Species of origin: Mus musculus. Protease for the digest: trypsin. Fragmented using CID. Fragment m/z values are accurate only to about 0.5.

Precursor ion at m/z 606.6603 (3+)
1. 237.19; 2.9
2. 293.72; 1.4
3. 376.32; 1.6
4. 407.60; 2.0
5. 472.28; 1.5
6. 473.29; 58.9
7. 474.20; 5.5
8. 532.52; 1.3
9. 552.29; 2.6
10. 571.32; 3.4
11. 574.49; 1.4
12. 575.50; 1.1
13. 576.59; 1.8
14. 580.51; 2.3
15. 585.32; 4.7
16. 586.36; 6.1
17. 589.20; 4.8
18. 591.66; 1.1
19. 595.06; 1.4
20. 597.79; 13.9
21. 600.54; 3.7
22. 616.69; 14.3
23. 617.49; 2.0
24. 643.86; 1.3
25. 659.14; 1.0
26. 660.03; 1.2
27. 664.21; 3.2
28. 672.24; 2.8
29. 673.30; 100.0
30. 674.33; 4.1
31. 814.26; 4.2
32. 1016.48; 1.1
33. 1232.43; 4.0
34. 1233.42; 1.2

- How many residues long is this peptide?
  The peptide has 13 residues.

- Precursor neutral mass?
  Neutral mass: 1816.959 Da; formula: (m/z − 1.00728) × 3.

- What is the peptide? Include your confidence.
  1. [TMT6plex]-NVQDGASDSEIPK[TMT6plex] - secure

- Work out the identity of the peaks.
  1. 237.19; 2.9 y_2++
2. 293.72; 1.4 none
3. 376.32; 1.6 none
4. 407.60; 2.0 none
5. 472.28; 1.5 none
6. 473.29; 58.9 y_2
7. 474.20; 5.5 y_2 iso1
8. 532.52; 1.3 none
9. 552.29; 2.6 b_9++
10. 571.32; 3.4 b_3
11. 574.49; 1.4 none
12. 575.50; 1.1 none
13. 576.59; 1.8 none
14. 580.51; 2.3 none
15. 585.32; 4.7 none
16. 586.36; 6.1 y_3
17. 589.20; 4.8 none
18. 591.66; 1.1 none
19. 595.06; 1.4 none
20. 597.79; 13.9 none
21. 600.54; 3.7 parent-H2O+++
22. 616.69; 14.3 b_10++
23. 617.49; 2.0 none
24. 643.86; 1.3 none
25. 659.14; 1.0 none
26. 660.03; 1.2 none
27. 664.21; 3.2 b_11-H2O++
28. 672.24; 2.8 none
29. 673.30; 100.0 b_11++
30. 674.33; 4.1 none
31. 814.26; 4.2 b_6
32. 1016.48; 1.1 b_8
33. 1232.43; 4.0 b_10
34. 1233.42; 1.2 b_10 iso1

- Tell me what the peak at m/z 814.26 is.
  The ion b_6 gives the peak at m/z 814.26; it corresponds to the first 6 residues (NVQDGA), charge 1+.

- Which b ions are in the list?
  b3, b6, b8, b9, b10 and b11.

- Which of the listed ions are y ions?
  y2 and y3.